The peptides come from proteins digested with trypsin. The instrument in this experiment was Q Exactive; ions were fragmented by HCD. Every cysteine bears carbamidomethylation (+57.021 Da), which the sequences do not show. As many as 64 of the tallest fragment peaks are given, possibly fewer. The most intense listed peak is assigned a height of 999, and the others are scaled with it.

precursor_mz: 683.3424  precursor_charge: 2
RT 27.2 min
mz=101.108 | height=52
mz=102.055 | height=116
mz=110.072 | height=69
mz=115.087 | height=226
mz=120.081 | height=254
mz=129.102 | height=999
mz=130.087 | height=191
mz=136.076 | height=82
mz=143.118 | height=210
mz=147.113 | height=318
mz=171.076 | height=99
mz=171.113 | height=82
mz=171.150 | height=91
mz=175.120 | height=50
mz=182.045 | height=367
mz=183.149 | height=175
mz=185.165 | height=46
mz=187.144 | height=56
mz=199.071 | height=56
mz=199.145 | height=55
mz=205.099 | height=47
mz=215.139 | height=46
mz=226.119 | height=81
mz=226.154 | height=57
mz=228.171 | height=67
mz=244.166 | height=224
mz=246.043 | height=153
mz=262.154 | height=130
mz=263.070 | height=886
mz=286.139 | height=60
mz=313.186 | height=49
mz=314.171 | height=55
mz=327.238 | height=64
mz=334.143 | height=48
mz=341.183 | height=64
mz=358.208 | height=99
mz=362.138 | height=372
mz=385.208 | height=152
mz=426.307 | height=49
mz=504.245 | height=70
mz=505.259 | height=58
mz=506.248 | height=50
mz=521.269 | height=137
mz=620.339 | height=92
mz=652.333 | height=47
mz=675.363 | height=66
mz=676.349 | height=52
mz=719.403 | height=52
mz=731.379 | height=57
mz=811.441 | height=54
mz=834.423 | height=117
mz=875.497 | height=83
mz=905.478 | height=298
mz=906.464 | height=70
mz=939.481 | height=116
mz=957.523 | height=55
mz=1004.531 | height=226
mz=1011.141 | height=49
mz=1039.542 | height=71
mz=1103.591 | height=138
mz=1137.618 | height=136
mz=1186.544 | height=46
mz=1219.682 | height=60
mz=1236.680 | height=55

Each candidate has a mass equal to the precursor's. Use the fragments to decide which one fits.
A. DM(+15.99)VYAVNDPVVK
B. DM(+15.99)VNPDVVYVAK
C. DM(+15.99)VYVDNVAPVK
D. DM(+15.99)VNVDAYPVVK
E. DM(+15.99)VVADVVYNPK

E
For the b and y ions, the match counts are 5 for A, 5 for B, 5 for C, 5 for D and 12 for E.

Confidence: confident
Annotated peaks:
- 129.102: y1-18
- 263.070: b2
- 362.138: b3
- 147.113: y1
- 905.478: y8
- 1004.531: y9
- 244.166: y2
- 130.087: y1-17
- 385.208: int VVAD
- 1103.591: y10
- 521.269: y4
- 834.423: y7
- 358.208: y3
- 620.339: y5
- 136.076: Imm-Y
- 504.245: y4-17
- 341.183: y3-17
- 286.139: int VAD
- 226.154: y2-18
- 199.071: b2-64
- 314.171: int DVV
- 719.403: y6
- 101.108: Imm-K
- 334.143: a3